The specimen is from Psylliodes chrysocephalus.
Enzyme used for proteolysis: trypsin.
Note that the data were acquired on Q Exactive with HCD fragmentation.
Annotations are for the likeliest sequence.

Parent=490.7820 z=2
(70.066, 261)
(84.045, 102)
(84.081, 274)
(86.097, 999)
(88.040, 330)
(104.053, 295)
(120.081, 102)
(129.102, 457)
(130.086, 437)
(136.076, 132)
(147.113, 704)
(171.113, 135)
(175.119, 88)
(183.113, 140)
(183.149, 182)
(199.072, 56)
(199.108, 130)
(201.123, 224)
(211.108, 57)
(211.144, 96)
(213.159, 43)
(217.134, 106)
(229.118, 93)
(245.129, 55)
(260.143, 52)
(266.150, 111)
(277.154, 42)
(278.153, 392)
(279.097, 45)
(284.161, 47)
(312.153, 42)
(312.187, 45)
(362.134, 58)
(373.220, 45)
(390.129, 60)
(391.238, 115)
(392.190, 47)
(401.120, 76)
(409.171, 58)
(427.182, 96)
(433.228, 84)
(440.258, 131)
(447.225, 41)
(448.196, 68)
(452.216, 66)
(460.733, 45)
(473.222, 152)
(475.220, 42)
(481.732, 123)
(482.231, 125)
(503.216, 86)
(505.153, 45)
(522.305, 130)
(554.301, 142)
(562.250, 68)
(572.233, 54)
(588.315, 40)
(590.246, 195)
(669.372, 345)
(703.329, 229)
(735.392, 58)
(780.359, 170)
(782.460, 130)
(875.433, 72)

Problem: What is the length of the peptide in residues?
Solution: Residue count: 8.

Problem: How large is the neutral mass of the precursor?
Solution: The m/z less the proton mass (1.00728), all multiplied by 2, is 979.549 Da.

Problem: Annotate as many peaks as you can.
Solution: 70.066 imm. P, 86.097 imm. L/I, 120.081 imm. F, 171.113 a2, 175.119 y1, 199.108 b2, 440.258 y7^2, 522.305 y4, 669.372 y5, 782.460 y6

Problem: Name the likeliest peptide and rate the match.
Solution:
#1 TPIFSIFR [99%]

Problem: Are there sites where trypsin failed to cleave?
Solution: No site was missed.